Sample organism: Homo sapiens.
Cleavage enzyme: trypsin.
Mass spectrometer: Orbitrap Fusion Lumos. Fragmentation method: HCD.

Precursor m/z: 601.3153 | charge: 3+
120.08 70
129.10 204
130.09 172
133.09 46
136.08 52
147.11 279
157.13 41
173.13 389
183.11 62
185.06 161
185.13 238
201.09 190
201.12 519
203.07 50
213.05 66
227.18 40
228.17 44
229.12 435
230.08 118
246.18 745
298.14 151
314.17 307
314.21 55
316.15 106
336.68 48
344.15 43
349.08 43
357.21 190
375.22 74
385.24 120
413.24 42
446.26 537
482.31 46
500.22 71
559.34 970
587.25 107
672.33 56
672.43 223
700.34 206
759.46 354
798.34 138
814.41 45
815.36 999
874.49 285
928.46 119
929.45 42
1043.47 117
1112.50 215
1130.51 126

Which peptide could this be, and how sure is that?
1) DNSRNLDLDSIIAEVK [firm, 99%]

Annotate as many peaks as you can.
815.36 is b(7) | 559.34 is y(5) | 246.18 is y(2) | 446.26 is y(4) | 201.12 is int SI | 229.12 is int LD | 173.13 is int SI-CO | 759.46 is y(7) | 314.17 is int IAE | 874.49 is y(8) | 147.11 is y(1) | 185.13 is int IA | 672.43 is y(6) | 1112.50 is b(10)-H2O | 700.34 is b(6) | 129.10 is y(1)-H2O | 201.09 is int AE | 357.21 is y(3)-H2O | 130.09 is y(1)-NH3 | 185.06 is int DS-H2O | 298.14 is int LDS-H2O | 798.34 is b(7)-NH3 | 1130.51 is b(10) | 385.24 is int SIIA | 230.08 is b(2) | 1043.47 is b(9) | 587.25 is b(5) | 316.15 is int LDS | 375.22 is y(3) | 213.05 is b(2)-NH3 | 183.11 is int SI-H2O | 314.21 is int SII | 203.07 is int DS | 228.17 is y(2)-H2O | 344.15 is int DLD | 413.24 is int IAEV | 157.13 is int IA-CO | 227.18 is int II